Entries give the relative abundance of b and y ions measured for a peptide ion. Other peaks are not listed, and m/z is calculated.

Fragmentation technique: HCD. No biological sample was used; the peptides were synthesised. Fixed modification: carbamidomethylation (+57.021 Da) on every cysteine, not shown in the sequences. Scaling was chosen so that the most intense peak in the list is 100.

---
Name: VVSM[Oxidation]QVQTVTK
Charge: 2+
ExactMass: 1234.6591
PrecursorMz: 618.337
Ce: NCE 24
mz: [147.113,199.144,248.160,286.176,347.229,433.212,448.277,475.752,519.268,561.270,568.803,576.335,660.339,675.404,788.397,803.462,889.445,950.498,988.513,1037.530,1089.561,1136.598]
intensity: [5,36,17,5,5,3,13,8,100,6,16,19,6,16,3,22,2,8,2,71,1,2]
assignment: ["y1","b2","y2","b3","y3","b4","y4","y8²⁺","y9²⁺","b5","y10²⁺","y5","b6","y6","b7","y7","b8","y8","b9","y9","b10","y10"]

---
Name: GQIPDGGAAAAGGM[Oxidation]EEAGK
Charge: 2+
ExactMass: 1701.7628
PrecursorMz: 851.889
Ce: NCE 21
mz: [186.087,204.134,275.171,299.171,625.294,696.331,702.807,737.313,759.349,767.368,794.335,838.405,865.372,909.442,936.409,966.464,1007.446,1078.483,1135.505,1192.526,1307.553,1404.606,1499.643]
intensity: [16,1,1,9,1,3,100,1,18,3,6,4,6,4,5,1,5,2,2,4,2,28,2]
assignment: ["b2","y2","y3","b3","b7","b8","y16²⁺","y7","y17²⁺","b9","y8","b10","y9","b11","y10","b12","y11","y12","y13","y14","y15","y16","b17"]

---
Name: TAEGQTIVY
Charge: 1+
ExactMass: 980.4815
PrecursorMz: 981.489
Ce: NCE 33
mz: [173.092,182.081,281.150,302.135,359.156,487.215,588.262,701.346,800.415]
intensity: [96,6,35,100,52,80,87,26,7]
assignment: ["b2","y1","y2","b3","b4","b5","b6","b7","b8"]

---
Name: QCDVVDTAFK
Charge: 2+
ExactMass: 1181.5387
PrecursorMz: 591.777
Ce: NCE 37
mz: [147.113,289.096,294.181,365.218,404.123,466.266,503.192,581.293,602.260,680.361,779.430,894.457,1036.440,1054.487]
intensity: [60,9,100,34,5,62,3,56,1,75,18,26,1,6]
assignment: ["y1","b2","y2","y3","b3","y4","b4","y5","b5","y6","y7","y8","b9","y9"]

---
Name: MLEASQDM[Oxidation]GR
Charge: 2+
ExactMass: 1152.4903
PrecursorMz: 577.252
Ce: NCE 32
mz: [175.119,232.140,245.132,311.634,355.150,374.174,379.176,390.669,445.212,455.190,494.203,511.732,532.244,622.261,709.293,780.331,909.373,1022.457]
intensity: [3,8,85,3,8,35,18,3,6,3,23,5,1,19,62,79,100,14]
assignment: ["y1","y2","b2","y5²⁺","y6²⁺","b3","y3","y7²⁺","b4","y8²⁺","y4","y9²⁺","b5","y5","y6","y7","y8","y9"]

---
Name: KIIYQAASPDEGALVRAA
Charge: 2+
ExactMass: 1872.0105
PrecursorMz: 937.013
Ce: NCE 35
mz: [242.186,317.193,355.270,416.262,499.767,518.334,529.346,600.383,646.392,657.404,717.429,786.447,788.466,875.499,901.474,998.527,1085.559,1156.596,1227.633,1355.691,1518.755,1631.839]
intensity: [21,13,38,10,3,12,9,6,8,51,9,100,8,8,11,88,74,78,83,30,19,3]
assignment: ["b2","y3","b3","y4","y10²⁺","b4","y5","y6","b5","y7","b6","y8","b7","b8","y9","y10","y11","y12","y13","y14","y15","y16"]

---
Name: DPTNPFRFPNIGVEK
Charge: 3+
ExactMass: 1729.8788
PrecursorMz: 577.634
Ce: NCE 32
mz: [147.113,213.087,276.155,314.135,375.224,378.716,414.704,428.178,432.245,530.301,545.329,603.835,652.362,659.372,709.383,756.425,759.907,808.433,903.493,1059.595,1303.716]
intensity: [10,10,10,10,2,1,1,4,9,3,4,7,100,3,32,7,31,2,3,2,1]
assignment: ["y1","b2","y2","b3","y3","y7²⁺","b7²⁺","b4","y4","y9²⁺","y5","y10²⁺","y11²⁺","y6","y12²⁺","y7","y13²⁺","y14²⁺","y8","y9","y11"]